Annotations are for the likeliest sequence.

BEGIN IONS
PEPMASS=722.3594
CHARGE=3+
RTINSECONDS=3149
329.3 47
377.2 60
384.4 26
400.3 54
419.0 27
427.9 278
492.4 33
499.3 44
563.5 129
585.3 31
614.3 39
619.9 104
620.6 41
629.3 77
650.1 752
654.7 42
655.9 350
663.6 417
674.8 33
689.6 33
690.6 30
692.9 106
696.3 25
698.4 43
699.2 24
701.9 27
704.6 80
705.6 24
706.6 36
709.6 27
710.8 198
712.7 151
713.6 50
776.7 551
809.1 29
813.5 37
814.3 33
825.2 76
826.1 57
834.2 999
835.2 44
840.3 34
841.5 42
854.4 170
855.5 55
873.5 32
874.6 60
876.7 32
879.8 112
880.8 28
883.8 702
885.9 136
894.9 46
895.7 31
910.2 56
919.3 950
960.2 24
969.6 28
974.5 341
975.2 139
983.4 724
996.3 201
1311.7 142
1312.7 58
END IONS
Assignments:
ion	m/z
y3 +SDR	377.2
y4 +D	492.4
y5 +H	629.3
y7 +PQ	854.4
y7++	427.9
y8 +D	969.6
y9++ +R	563.5
y10++ +L	619.9
y11++ +S	663.6
y13++ +LL	776.7
y14++ +D	834.2
y15++ +V	883.8
y16++ +A	919.3
y17++ +Q	983.4
y17+++	655.9
b3 +AEQ	329.3
b4 +A	400.3
b5 +V	499.3
b6 +D	614.3
b8 +LL	840.3
b12	1311.7
b16++	894.9
b18++ +SD	996.3
y12-H2O++	710.8
y18-H2O+++	692.9
b16-H2O++	885.9
y7 13C	855.5
b12 13C	1312.7
Shortlist:
1. AEQAVDLLSLRDPQHDSDR (99%)
Chemical formula: C89H145N29O34
Precursor mass error: +2.5 ppm
Explained intensity: 72%
Backbone bonds with an ion: 14 of 18
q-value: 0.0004
Residues the ladder does not order: A1-E2, P13-Q14, S17-D18

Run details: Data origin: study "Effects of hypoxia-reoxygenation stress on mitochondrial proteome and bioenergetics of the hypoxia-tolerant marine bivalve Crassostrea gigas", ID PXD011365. Sample from Magallana gigas. The study asks how hypoxia-reoxygenation stress changes mitochondrial function and the mitochondrial proteome and phosphoproteome of the hypoxia-tolerant Pacific oyster. Gill mitochondria from oysters exposed to normoxia (control), 24 h hypoxia, or hypoxia followed by 1 h reoxygenation were analysed. Total mitochondrial proteome (n=3 per condition) and phosphoprotein-enriched fractions (n=5 per condition) were measured. Experimental condition: material: gill mitochondria. Protein cleavage by trypsin. The data were collected using CID fragmentation. Fragment masses are of low resolution, good to about 0.5 m/z.